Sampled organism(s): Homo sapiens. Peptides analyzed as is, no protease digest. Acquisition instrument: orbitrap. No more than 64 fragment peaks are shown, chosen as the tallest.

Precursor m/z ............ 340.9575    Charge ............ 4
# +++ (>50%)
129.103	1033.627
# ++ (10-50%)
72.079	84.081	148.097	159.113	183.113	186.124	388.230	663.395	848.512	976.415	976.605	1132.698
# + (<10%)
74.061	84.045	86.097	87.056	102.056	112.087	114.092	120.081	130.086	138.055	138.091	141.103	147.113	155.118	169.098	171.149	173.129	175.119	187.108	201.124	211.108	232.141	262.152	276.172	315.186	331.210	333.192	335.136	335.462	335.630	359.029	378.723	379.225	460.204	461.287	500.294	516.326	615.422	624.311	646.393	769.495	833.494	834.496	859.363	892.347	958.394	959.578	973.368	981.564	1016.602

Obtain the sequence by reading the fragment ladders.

Given a precursor m/z of 340.9575 and a charge of 4+, the neutral mass equals 1359.801 Da.

y series, read from the C-terminus, starting from water plus a proton (19.018):
y1 175.119: +156.101 = R
y2 232.141: +57.022 = G
y3 331.210: +99.069 = V
y4 388.230: +57.020 = G
y5 516.326: +128.096 = K
y6 663.395: +147.069 = F
y8 848.512: +185.117 = tentatively G + K, order unknown
y9 976.605: +128.093 = K
y10 1033.627: +57.022 = G
y11 1132.698: +99.071 = V
Delta (MH+ - last y): 228.11 = tentatively D + L/I, or E + V, or M + P, order unknown

From these steps alone: [228.11]VGK[185.117]FKGVGR.

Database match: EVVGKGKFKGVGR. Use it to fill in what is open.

Gap 228.11 -> EV (228.111)
Gap 185.117 -> GK (185.116)
Its calculated mass is 1359.799 Da, and the precursor gives 1359.801.

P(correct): 0.99
Assigned peaks:
y1 175.119
y2 232.141
y3 331.210
y4 388.230
y5 516.326
y6 663.395
y8 848.512
y9 976.605
y10 1033.627
y11 1132.698
y9-NH3 959.578
y10-NH3 1016.602
b2-H2O 211.108
a1 102.056
a2 201.124
internal GK 186.124
internal KF 276.172
internal GKF 333.192
internal KGKF 461.287
immonium E-H2O 84.045
immonium K-NH3 84.081
immonium R-NH3 112.087
immonium F 120.081